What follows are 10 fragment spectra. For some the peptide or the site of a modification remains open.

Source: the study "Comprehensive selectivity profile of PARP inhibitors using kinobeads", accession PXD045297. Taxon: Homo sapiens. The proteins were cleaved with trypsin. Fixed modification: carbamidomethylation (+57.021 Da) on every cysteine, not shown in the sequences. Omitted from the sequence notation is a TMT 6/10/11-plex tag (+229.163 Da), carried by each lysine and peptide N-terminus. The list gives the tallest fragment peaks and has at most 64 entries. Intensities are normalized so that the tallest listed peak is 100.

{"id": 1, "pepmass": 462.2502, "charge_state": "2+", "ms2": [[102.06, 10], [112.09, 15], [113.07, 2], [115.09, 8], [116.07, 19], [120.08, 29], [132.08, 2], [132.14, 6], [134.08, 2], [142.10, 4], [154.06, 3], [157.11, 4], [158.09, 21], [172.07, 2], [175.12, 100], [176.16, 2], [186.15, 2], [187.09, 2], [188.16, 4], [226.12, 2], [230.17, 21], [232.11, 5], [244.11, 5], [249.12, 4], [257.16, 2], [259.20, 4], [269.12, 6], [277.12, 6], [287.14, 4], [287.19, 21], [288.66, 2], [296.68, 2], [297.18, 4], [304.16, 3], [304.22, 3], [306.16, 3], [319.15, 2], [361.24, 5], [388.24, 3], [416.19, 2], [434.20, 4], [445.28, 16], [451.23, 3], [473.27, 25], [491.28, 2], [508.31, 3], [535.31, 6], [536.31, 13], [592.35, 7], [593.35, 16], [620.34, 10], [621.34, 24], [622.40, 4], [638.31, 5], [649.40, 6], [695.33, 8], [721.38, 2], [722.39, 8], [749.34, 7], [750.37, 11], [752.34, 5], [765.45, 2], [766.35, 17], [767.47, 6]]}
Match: unknown

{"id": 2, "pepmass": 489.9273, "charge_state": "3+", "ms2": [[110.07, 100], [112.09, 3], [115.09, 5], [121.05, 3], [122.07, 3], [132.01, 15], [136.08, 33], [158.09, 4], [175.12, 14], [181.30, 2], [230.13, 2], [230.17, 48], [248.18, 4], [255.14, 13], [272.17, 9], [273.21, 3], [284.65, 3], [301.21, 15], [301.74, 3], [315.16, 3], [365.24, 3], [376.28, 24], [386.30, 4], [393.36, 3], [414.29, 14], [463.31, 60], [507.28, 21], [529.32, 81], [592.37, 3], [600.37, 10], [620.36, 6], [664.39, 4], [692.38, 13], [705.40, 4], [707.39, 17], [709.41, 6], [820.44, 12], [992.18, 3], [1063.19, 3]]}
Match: not identified

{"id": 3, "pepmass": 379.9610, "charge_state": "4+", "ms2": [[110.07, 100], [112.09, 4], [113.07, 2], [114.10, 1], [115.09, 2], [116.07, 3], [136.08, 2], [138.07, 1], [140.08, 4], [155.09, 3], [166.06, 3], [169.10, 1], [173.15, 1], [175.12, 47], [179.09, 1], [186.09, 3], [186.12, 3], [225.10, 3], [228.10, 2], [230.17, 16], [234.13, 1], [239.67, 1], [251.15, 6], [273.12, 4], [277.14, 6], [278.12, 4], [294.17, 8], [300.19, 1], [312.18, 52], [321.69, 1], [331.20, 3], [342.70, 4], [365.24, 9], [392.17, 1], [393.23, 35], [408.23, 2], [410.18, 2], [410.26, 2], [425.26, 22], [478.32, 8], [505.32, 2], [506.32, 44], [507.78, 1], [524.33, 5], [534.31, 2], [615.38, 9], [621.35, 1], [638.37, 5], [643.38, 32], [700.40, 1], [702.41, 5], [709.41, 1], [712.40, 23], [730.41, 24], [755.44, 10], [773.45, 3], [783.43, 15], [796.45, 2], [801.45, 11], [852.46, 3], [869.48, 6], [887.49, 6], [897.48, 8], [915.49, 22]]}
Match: no reliable match

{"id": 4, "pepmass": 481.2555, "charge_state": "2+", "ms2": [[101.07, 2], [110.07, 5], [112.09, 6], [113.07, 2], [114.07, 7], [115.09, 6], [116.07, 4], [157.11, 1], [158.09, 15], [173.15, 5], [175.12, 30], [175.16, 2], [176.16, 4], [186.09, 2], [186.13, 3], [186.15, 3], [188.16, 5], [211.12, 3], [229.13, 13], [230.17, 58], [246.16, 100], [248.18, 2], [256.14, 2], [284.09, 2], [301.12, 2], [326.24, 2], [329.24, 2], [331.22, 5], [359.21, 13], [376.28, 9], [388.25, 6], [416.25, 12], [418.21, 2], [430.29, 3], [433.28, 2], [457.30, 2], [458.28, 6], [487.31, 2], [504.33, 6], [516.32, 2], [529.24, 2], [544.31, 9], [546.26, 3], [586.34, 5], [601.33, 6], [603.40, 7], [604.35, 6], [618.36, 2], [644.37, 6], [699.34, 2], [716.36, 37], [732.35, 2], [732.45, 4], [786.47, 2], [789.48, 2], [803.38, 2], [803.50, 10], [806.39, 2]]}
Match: no reliable match

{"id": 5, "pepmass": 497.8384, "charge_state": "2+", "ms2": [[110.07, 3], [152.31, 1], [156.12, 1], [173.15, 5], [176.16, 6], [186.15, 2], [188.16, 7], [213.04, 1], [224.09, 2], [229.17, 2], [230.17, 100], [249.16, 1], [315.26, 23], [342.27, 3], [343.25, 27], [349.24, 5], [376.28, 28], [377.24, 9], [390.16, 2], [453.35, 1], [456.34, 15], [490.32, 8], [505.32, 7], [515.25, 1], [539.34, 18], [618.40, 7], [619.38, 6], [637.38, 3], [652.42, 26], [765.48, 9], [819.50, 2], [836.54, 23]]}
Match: unknown

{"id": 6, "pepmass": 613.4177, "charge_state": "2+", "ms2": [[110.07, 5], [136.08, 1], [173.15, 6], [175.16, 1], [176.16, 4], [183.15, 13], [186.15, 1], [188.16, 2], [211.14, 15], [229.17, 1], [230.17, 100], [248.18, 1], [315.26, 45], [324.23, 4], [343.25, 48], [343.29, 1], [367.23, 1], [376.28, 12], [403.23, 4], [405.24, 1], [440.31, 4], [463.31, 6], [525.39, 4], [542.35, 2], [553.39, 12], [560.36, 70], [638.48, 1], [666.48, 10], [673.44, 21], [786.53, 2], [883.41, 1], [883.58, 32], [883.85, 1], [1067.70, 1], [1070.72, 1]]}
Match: LPILPSK
Reliability: 0.90
Alternative assignments: n/a
Error: -0.2 ppm
Ion assignments: whole tag = 230.17, y3 = 560.36, b1 = 343.25, a1 = 315.26, y6 = 883.58, y4 = 673.44, int. PI = 211.14, int. PI-CO = 183.15, b3 = 553.39, y1 = 376.28, b4 = 666.48, y2 = 463.31, a3 = 525.39, b2 = 440.31, int. PIL = 324.23, y5 = 786.53, y3-H2O = 542.35, a4 = 638.48

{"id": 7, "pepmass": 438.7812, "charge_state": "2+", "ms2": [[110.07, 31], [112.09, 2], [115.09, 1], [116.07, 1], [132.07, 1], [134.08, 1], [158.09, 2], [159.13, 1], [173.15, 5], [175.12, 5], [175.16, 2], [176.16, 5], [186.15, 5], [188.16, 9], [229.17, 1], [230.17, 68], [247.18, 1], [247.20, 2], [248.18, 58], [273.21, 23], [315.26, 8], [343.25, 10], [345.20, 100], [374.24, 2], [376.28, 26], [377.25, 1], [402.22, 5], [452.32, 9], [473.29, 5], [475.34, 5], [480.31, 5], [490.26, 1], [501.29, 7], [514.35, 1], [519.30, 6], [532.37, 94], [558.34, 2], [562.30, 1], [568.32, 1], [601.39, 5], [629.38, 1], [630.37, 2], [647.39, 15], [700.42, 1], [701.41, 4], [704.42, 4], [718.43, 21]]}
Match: none found

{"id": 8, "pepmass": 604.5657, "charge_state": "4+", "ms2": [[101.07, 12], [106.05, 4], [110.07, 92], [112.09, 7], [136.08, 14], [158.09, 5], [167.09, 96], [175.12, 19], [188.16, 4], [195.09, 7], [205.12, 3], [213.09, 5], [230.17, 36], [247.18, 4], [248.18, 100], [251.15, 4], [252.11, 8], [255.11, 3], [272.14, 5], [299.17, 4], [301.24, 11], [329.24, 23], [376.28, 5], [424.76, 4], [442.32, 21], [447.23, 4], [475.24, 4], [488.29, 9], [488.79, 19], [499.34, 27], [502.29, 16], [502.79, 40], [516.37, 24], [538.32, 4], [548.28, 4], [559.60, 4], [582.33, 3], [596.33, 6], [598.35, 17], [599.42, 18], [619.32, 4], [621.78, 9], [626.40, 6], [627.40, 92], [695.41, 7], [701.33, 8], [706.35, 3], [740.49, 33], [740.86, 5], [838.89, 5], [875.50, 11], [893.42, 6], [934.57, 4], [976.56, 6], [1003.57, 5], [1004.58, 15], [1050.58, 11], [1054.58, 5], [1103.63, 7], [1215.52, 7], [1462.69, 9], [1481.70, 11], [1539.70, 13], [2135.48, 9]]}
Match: no peptide assigned

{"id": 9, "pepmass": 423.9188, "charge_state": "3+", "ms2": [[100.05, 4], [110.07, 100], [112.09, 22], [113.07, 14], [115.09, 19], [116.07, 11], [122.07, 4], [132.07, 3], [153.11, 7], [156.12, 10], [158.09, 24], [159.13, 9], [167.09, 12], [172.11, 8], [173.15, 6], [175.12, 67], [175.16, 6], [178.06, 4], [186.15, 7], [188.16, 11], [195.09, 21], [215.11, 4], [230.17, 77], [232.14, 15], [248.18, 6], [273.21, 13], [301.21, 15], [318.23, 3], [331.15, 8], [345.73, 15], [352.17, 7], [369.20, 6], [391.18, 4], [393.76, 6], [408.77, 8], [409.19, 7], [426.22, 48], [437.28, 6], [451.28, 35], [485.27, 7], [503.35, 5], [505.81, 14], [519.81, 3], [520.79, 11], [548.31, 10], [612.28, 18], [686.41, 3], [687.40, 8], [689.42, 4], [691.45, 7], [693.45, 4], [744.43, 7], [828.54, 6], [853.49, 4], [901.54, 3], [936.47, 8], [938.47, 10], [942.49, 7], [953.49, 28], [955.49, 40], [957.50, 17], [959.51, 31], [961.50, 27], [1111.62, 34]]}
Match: AKGEGHGR
Reliability: 0.90
Alternative assignments: n/a
Error: -0.7 ppm
Ion assignments: immonium H = 110.07, whole tag = 230.17, y1 = 175.12, y4 = 426.22, b5 2+ = 451.28, y1-NH3 = 158.09, immonium R-NH3 = 112.09, y6 = 612.28, y2 = 232.14, b1 = 301.21, a1 = 273.21, b7 2+ = 548.31, y7 2+ = 485.27, y4-NH3 = 409.19, y3-NH3 = 352.17, y3 = 369.20, y2-NH3 = 215.11, b5 = 901.54, b6 2+ = 519.81

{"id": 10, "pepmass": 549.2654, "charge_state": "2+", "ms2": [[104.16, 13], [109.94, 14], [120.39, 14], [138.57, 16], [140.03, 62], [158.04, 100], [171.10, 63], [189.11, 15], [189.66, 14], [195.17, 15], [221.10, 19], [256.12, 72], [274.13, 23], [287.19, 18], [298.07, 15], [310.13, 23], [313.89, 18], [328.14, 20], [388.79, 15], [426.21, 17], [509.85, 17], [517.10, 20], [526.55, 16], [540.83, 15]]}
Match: no peptide assigned